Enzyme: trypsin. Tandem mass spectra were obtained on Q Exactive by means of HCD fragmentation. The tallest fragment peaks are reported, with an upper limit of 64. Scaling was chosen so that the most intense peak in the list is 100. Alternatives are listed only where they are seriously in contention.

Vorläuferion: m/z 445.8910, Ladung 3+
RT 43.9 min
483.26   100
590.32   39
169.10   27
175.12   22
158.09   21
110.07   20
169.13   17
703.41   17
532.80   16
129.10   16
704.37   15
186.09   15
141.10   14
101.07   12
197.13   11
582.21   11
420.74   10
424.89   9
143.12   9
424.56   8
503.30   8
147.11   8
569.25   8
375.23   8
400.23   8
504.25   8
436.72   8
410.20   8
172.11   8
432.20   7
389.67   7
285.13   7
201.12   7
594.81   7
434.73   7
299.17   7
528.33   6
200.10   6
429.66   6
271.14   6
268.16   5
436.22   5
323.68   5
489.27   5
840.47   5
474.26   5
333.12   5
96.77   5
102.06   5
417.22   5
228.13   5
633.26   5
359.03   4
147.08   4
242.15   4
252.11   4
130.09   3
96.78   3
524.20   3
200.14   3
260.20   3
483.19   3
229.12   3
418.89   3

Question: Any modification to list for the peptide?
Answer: Yes. On the peptide: oxidation on M1.

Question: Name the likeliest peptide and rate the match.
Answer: M[+15.9949]PNHHLSQTVR
Estimated probability: 0.99

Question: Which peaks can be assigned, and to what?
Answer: 175.12 is y1 | 375.23 is y3 | 503.30 is y4 | 590.32 is y5 | 703.41 is y6 | 840.47 is y7 | 420.74 is y7(2+) | 489.27 is y8(2+) | 594.81 is y10(2+) | 633.26 is b5 | 158.09 is y1-NH3 | 432.20 is b4-CH4SO | 569.25 is b5-CH4SO | 424.56 is parent-CH4SO(3+) | 101.07 is immonium Q | 110.07 is immonium H | 424.89 is parent-CH4SO(3+) isotope